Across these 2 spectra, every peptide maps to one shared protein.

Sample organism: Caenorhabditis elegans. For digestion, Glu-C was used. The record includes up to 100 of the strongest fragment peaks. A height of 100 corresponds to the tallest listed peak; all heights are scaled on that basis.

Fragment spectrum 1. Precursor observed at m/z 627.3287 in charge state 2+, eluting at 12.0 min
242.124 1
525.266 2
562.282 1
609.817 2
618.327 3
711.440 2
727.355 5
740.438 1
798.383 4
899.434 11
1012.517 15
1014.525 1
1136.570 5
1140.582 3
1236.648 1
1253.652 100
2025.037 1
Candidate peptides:
1. LQITAGRHGDSV (confidence 0.99)
Peak assignments:
y7: 727.355
y8 +A: 798.383
y9 +T: 899.434
y10 +I: 1012.517
y11 +Q: 1140.582
b7: 740.438
b11: 1136.570
y11-NH3++: 562.282
prec-H2O++: 618.327
prec: 1253.652

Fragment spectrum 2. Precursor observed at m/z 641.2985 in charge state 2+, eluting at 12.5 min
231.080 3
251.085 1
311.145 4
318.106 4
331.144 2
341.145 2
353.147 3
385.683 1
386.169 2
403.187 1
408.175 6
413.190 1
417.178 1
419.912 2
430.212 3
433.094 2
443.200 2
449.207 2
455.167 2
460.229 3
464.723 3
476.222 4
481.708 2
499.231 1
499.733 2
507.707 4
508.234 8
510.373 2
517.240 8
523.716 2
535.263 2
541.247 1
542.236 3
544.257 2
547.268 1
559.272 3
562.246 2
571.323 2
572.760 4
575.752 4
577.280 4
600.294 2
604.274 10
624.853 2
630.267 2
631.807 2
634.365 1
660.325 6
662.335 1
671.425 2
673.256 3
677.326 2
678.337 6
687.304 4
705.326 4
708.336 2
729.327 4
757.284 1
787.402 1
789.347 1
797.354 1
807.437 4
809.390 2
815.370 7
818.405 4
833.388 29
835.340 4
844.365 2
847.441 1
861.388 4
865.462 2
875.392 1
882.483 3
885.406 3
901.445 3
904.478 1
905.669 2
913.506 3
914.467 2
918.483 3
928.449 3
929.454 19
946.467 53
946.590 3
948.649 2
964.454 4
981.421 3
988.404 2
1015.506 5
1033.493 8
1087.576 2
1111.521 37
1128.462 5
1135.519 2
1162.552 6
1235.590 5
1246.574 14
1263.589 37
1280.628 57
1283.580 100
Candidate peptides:
1. LSQM(ox)QTQISET (confidence 0.99)
Peak assignments:
y5: 577.280
y6 +T: 678.337
b4: 476.222
b5 +Q: 604.274
b6 +T: 705.326
b7 +Q: 833.388
b8 +I: 946.467
b9 +S: 1033.493
b10 +E: 1162.552
y5-H2O: 559.272
y6-H2O: 660.325
y7-NH3: 789.347
b6-H2O: 687.304
b7-H2O: 815.370
b8-H2O: 928.449
b8-NH3: 929.454
b9-H2O: 1015.506
a6: 677.326

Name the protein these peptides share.
Keratin, type II cytoskeletal 1 (KRT1, P04264, Homo sapiens).

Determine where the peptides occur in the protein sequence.
LSQMQTQISET (323-333), LQITAGRHGDSV (380-391).

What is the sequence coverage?
23 out of 644 residues (4%).